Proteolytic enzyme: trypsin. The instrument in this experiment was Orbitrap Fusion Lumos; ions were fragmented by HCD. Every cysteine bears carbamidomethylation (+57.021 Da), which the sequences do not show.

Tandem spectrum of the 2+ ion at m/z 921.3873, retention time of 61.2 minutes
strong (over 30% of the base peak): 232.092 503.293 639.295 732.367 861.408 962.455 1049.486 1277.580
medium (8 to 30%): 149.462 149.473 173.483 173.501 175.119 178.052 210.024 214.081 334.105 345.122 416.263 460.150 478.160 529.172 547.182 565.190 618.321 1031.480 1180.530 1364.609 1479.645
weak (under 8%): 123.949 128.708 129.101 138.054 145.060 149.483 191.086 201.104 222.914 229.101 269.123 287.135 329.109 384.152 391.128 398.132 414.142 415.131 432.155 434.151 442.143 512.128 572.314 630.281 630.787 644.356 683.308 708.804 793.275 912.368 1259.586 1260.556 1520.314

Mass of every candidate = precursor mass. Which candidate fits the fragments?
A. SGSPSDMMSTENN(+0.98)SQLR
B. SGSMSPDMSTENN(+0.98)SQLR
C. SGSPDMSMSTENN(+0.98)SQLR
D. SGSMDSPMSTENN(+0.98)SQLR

Pick D, SGSMDSPMSTENN(+0.98)SQLR. Match counts for b and y ions: 12 for A, 13 for B, 12 for C and 18 for D.

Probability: 98%
Identified fragments: 175.12 (y1), 416.26 (y3), 503.29 (y4), 618.32 (y5), 732.37 (y6), 861.41 (y7), 962.46 (y8), 1049.49 (y9), 1180.53 (y10), 1277.58 (y11), 639.30 (y11²⁺), 1364.61 (y12), 1479.65 (y13), 145.06 (b2), 232.09 (b3), 478.16 (b5), 565.19 (b6), 793.28 (b8), 1031.48 (y9-H2O), 1259.59 (y11-H2O), 1260.56 (y11-NH3), 630.28 (y11-H2O²⁺), 630.79 (y11-NH3²⁺), 214.08 (b3-H2O), 345.12 (b4-H2O), 460.15 (b5-H2O), 547.18 (b6-H2O), 912.37 (precursor-H2O²⁺), 201.10 (internal PM-CO), 229.10 (internal PM), 334.11 (internal SMD), 391.13 (internal GSMD)